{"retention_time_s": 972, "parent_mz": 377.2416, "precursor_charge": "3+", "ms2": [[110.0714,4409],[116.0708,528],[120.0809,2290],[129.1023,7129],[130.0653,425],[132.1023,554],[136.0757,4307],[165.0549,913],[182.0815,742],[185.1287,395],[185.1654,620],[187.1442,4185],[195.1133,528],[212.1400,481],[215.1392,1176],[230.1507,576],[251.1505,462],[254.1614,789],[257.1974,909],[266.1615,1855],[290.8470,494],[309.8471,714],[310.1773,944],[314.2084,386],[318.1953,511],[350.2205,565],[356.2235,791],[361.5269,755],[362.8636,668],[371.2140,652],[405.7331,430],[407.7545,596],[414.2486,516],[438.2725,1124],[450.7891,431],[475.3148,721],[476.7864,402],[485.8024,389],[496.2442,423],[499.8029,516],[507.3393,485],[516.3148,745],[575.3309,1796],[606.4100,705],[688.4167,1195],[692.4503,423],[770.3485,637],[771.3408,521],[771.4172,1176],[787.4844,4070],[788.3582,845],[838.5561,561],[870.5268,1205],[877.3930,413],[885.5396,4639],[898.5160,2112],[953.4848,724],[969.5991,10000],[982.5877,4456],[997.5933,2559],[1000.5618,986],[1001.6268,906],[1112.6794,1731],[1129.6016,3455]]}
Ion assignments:
y1	182.08
y2	310.18
y3	438.27
y4	575.33
y5	688.42
y6	787.48
y7^2	450.79
y8	1001.63
b2	230.15
b6	692.45
b2-18	212.14
internal TIV	314.21
internal VIH	350.22
internal IHKK	507.34
imm(H)	110.07
imm(Y)	136.08
Shortlist:
- KTIVIHKKY, 99%
Elemental formula: C54H92N14O12
Monoisotopic mass: 1128.7019 Da
Precursor mass error: +0.9 ppm
Intensity explained: 25%
Bonds covered: 8 of 8
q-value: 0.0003
Source protein: Protein THEMIS (THEMIS, Q8N1K5)

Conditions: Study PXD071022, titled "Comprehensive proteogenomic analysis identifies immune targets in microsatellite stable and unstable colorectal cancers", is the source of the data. The sample was obtained from Homo sapiens. Recorded for this sample: material: primary tumor tissue (colon); clinical group: colorectal adenocarcinoma; extract: HLA class I peptides (W6/32 immunoprecipitation). The spectra come from peptides that were not subjected to protease digestion. The instrument was Orbitrap Ascend.